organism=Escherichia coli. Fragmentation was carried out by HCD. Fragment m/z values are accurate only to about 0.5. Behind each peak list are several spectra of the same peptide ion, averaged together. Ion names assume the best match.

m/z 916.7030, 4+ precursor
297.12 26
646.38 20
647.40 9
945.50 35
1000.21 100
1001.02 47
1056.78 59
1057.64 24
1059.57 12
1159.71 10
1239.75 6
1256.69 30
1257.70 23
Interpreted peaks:
646.38: y(6)
945.50: y(9) +ADI
1159.71: y(11) +TL
1256.69: y(12) +P
1000.21: b(16)++
1056.78: b(17)++ +L
1239.75: y(12)-NH3
647.40: y(6) iso1
1257.70: y(12) iso1
Sequences that fit:
* LAWSYQTVHHDLWDMDLPAQPTLADITVNGQK (toss-up)